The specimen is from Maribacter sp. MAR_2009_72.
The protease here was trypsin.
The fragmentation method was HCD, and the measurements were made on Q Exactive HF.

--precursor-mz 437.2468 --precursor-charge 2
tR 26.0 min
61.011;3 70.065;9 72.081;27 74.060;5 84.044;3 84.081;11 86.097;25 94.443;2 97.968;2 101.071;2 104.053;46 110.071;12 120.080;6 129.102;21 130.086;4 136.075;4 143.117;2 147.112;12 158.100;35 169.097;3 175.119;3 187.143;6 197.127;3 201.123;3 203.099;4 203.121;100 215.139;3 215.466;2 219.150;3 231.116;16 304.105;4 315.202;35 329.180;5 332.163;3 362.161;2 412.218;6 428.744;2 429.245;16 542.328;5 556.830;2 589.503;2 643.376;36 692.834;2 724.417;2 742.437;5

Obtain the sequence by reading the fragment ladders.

For the precursor at m/z 437.2468 in charge state 2+, the neutral mass is 872.479 Da.

The y-ion series, read from the C-terminus, with a start of 19.018 (water plus a proton):
y1 147.112: +128.094 = K
y3 315.202: +168.090 = a gap (could be A + P, in either order)
y4 429.245: +114.043 = N
y5 542.328: +113.083 = L/I
y6 643.376: +101.048 = T
y7 742.437: +99.061 = V
From the final y ion to the full peptide (MH+): 131.05 = M

Take a proton (1.007) as the start and read the b series from the N-terminus:
b2 231.116: +230.109 = a gap (could be E + T, or M + V, in either order)
b3 332.163: +101.047 = T

So far the sequence reads MVTLN[gap 168.090]K, with masses in place of the unread parts. L = Leu or Ile.

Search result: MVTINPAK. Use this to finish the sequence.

- PA: calculated 168.090, observed 168.090
Total: 872.479 Da calculated, 872.479 Da from the precursor.

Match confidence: firm
Annotated peaks:
| m/z | ion |
|---|---|
| 70.065 | immonium P |
| 72.081 | immonium V |
| 74.060 | immonium T |
| 84.081 | immonium K-17 |
| 86.097 | immonium L/I |
| 104.053 | immonium M |
| 129.102 | y1-18 |
| 130.086 | y1-17 |
| 147.112 | y1 |
| 169.097 | int(PA) |
| 187.143 | int(TI-28) |
| 197.127 | int(TI-18) |
| 201.123 | y2-17 |
| 203.121 | a2 |
| 215.139 | int(TI) |
| 231.116 | b2 |
| 315.202 | y3 |
| 329.180 | int(TIN) |
| 332.163 | b3 |
| 412.218 | y4-17 |
| 429.245 | y4 |
| 542.328 | y5 |
| 643.376 | y6 |
| 742.437 | y7 |